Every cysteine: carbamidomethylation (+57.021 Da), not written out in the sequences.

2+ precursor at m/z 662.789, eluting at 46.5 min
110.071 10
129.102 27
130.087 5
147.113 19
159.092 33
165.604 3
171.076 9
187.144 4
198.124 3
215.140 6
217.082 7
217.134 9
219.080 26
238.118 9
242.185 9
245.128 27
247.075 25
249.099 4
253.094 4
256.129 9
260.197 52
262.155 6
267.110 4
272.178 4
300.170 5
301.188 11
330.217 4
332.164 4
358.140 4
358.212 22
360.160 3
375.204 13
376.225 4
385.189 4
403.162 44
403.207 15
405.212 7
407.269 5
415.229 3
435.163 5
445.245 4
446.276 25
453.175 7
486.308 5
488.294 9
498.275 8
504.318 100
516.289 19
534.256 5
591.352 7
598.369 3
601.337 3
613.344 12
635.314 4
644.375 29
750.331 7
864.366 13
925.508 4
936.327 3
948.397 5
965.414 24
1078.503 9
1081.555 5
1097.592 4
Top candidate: DMLTNSEEGSNK, 0.99
Modified residues: none; Elemental formula: C51H85N15O24S; Monoisotopic mass: 1323.5613 Da; Share of listed intensity explained: 23%; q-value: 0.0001
Labelled peaks: 129.102 -> y1-H2O, 130.087 -> y1-NH3, 147.113 -> y1, 219.080 -> a2, 247.075 -> b2, 332.164 -> a3, 360.160 -> b3, 405.212 -> y4, 534.256 -> y5, 750.331 -> y7, 864.366 -> y8, 948.397 -> y9-NH3, 965.414 -> y9, 1078.503 -> y10

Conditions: Proteins were proteolysed with trypsin. These are HCD spectra.